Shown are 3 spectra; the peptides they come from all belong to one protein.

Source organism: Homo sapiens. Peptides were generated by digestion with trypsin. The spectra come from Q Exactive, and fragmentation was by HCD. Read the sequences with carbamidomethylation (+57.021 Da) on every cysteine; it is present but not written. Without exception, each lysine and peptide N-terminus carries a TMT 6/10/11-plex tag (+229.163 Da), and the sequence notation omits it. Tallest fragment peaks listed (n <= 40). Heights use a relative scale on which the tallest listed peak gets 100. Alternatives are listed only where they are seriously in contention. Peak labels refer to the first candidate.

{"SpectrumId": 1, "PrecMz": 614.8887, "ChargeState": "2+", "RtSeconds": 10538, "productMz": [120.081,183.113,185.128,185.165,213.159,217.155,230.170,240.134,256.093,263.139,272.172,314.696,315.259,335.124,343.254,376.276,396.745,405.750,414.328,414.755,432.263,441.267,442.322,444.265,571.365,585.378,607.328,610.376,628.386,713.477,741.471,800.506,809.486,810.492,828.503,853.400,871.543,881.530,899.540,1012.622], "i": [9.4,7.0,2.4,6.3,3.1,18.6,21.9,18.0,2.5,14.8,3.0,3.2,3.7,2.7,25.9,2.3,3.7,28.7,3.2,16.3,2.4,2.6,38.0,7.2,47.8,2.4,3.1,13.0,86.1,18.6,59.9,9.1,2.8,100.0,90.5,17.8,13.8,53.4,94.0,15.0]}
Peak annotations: 217.155 = y(2), 343.254 = b(1), 442.322 = b(2), 571.365 = b(3), 628.386 = b(4), 741.471 = b(5), 828.503 = b(6), 899.540 = b(7), 1012.622 = b(8), 610.376 = b(4)-H2O, 810.492 = b(6)-H2O, 881.530 = b(7)-H2O, 315.259 = a(1), 414.328 = a(2), 713.477 = a(5), 800.506 = a(6), 871.543 = a(7), 185.128 = int AL, 185.165 = int LV-CO, 213.159 = int LV, 230.170 = intact tag
Peptide: LVEGLSALVV (prob. 0.99)

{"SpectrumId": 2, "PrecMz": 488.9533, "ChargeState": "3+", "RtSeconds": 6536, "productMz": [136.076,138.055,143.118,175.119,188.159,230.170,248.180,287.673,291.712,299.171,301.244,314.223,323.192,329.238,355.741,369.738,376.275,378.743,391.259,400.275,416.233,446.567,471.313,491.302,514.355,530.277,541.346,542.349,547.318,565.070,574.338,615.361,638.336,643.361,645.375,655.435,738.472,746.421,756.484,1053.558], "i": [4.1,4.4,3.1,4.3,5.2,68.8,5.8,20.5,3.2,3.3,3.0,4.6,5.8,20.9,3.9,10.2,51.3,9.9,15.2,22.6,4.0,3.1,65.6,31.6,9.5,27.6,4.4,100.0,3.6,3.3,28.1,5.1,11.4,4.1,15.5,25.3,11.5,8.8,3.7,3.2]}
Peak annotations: 376.275 = y(1), 491.302 = y(2), 638.336 = y(3), 329.238 = b(1), 400.275 = b(2), 471.313 = b(3), 542.349 = b(4), 655.435 = b(5), 756.484 = b(6), 574.338 = y(3)-CH4SO, 645.375 = y(4)-CH4SO, 746.421 = y(5)-CH4SO, 738.472 = b(6)-H2O, 301.244 = a(1), 514.355 = a(4), 230.170 = intact tag
Peptide: VAAALTAM[Oxidation]DK (prob. 0.99)

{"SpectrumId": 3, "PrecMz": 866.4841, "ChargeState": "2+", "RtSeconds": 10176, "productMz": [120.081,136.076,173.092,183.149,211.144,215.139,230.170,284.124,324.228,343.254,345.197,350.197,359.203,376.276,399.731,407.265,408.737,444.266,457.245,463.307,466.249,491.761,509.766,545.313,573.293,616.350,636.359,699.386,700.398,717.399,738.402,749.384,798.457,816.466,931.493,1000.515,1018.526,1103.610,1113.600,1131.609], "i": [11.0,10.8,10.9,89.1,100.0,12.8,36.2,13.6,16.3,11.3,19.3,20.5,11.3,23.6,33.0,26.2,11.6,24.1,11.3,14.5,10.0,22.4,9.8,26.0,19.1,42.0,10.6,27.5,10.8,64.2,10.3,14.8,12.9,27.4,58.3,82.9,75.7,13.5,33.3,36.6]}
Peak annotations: 345.197 = b(1), 444.266 = b(2), 545.313 = b(3), 616.350 = b(4), 717.399 = b(5), 816.466 = b(6), 931.493 = b(7), 1018.526 = b(8), 1131.609 = b(9), 699.386 = b(5)-H2O, 798.457 = b(6)-H2O, 1000.515 = b(8)-H2O, 1113.600 = b(9)-H2O, 1103.610 = a(9), 173.092 = int TA, 183.149 = int LP-CO, 211.144 = int LP, 215.139 = int IT, 324.228 = int LPL, 230.170 = intact tag
Peptide: DVTATVDSLPLITAS (prob. 0.99)

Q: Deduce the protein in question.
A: Thymidine phosphorylase (TYMP, P19971).

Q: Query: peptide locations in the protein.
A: DVTATVDSLPLITAS (203-217), LVEGLSALVV (223-232), VAAALTAMDK (266-275).

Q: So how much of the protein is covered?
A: Of 482 residues, they cover 35 (7%).